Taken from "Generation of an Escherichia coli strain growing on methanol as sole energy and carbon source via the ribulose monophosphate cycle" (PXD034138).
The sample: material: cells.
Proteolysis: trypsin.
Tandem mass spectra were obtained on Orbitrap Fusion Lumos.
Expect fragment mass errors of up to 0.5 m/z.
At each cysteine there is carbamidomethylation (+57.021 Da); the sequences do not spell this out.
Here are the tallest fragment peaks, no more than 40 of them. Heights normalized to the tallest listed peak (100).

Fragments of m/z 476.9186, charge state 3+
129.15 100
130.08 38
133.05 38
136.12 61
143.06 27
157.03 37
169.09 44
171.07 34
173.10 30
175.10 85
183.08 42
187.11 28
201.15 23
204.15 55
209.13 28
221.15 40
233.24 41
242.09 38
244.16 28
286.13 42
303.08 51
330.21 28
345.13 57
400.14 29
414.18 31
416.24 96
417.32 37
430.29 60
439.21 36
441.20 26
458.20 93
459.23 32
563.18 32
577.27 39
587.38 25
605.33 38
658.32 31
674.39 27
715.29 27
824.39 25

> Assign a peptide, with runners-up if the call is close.
  SRTIFCTFLQR, 99%

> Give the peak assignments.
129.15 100 unassigned
130.08 38 unassigned
133.05 38 unassigned
136.12 61 unassigned
143.06 27 unassigned
157.03 37 y1-H2O
169.09 44 unassigned
171.07 34 unassigned
173.10 30 b3++
175.10 85 y1
183.08 42 unassigned
187.11 28 unassigned
201.15 23 unassigned
204.15 55 unassigned
209.13 28 y3++
221.15 40 unassigned
233.24 41 unassigned
242.09 38 unassigned
244.16 28 b2
286.13 42 unassigned
303.08 51 y2
330.21 28 unassigned
345.13 57 b3
400.14 29 unassigned
414.18 31 unassigned
416.24 96 y3
417.32 37 y3 M+1
430.29 60 unassigned
439.21 36 unassigned
441.20 26 b4-NH3
458.20 93 b4
459.23 32 b4 M+1
563.18 32 y4
577.27 39 unassigned
587.38 25 unassigned
605.33 38 b5
658.32 31 unassigned
674.39 27 unassigned
715.29 27 unassigned
824.39 25 y6